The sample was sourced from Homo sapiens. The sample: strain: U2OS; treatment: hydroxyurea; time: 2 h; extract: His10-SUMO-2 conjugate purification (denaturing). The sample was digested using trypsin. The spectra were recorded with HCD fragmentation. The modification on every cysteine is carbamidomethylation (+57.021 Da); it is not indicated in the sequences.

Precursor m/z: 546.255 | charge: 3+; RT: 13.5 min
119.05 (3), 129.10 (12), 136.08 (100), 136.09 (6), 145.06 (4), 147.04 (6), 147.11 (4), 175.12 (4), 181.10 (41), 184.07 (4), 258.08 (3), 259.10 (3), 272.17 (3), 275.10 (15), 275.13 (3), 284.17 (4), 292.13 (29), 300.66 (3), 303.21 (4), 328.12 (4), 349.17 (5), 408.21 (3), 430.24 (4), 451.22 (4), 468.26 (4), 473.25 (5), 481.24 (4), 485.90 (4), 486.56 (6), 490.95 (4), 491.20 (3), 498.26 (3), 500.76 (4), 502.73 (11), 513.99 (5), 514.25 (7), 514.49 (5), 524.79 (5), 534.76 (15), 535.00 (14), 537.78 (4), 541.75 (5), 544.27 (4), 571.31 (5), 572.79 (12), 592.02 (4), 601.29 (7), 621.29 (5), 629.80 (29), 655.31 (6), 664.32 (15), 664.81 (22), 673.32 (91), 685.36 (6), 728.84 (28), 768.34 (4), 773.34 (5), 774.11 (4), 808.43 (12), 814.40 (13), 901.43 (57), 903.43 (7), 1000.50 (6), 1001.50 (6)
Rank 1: YQSGGGSVSENHMRK
Chance of being right: 99%
Mods: none; Molecular formula: C66H105N23O24S; Calculated mass: 1635.7424 Da; Matched intensity: 66%; Species: Homo sapiens
Explained peaks:
119.05 3 n/a
129.10 12 y1-H2O
136.08 100 immonium Y
136.09 6 n/a
145.06 4 int SG
147.04 6 n/a
147.11 4 y1
175.12 4 n/a
181.10 41 n/a
184.07 4 n/a
258.08 3 n/a
259.10 3 int SGGG
272.17 3 n/a
275.10 15 b2-NH3
275.13 3 n/a
284.17 4 n/a
292.13 29 b2
300.66 3 n/a
303.21 4 y2
328.12 4 n/a
349.17 5 n/a
408.21 3 n/a
430.24 4 n/a
451.22 4 y7^2+
468.26 4 n/a
473.25 5 n/a
481.24 4 n/a
485.90 4 n/a
486.56 6 n/a
490.95 4 n/a
491.20 3 n/a
498.26 3 n/a
500.76 4 y8^2+
502.73 11 n/a
513.99 5 n/a
514.25 7 n/a
514.49 5 n/a
524.79 5 n/a
534.76 15 n/a
535.00 14 n/a
537.78 4 n/a
541.75 5 n/a
544.27 4 y9^2+
571.31 5 y4
572.79 12 y10^2+
592.02 4 n/a
601.29 7 y11^2+
621.29 5 y12-NH3^2+
629.80 29 y12^2+
655.31 6 n/a
664.32 15 y13-H2O^2+
664.81 22 y13-NH3^2+
673.32 91 y13^2+
685.36 6 y5
728.84 28 y14-NH3^2+
768.34 4 n/a
773.34 5 n/a
774.11 4 n/a
808.43 12 n/a
814.40 13 y6
901.43 57 y7
903.43 7 n/a
1000.50 6 y8
1001.50 6 n/a